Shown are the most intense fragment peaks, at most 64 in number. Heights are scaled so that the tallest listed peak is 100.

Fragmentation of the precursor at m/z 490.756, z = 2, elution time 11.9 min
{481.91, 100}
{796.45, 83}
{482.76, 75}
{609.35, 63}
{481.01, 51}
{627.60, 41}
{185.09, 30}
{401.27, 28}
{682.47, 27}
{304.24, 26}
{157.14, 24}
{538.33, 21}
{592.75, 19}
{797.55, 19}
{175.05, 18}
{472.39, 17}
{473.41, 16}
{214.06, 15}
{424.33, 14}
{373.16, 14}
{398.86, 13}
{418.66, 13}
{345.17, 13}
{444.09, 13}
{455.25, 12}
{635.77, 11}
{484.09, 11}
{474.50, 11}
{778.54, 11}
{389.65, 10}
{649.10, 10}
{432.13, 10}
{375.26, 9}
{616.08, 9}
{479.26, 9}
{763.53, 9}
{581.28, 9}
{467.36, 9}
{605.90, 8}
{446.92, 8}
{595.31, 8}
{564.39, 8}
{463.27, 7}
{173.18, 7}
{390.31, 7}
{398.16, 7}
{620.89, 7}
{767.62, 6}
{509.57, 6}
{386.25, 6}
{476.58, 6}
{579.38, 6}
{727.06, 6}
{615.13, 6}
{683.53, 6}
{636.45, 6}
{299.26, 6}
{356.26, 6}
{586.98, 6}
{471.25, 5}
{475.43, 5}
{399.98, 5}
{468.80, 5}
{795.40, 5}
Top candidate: ALNSYDVAK (confidence 99%)
PTMs: none
Elemental formula: C43H69N11O15
Monoisotopic mass: 979.4975 Da
Source protein: Uncharacterized protein (Tb11.01.2490, Q383K7)
Taxon: Trypanosoma brucei
Residues whose order the peaks leave open: D6-V7, A8-K9
Peak assignments: 157.14 = a2; 185.09 = b2; 386.25 = b4; 398.86 = y7(2+); 432.13 = y4; 455.25 = y8(2+); 481.91 = precursor-H2O(2+); 595.31 = y5; 682.47 = y6; 683.53 = y6 13C; 763.53 = b7; 796.45 = y7; 797.55 = y7 13C

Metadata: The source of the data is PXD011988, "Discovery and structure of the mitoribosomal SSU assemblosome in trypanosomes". Source organism: Trypanosoma brucei brucei TREU927. Recorded for this sample: strain: TREU927; material: affinity-purified mitoribosomal small subunit assembly intermediate. Digestion was done with trypsin. Acquisition instrument: LTQ Orbitrap Elite. Fragments were measured at unit resolution, so match them within 0.5 m/z.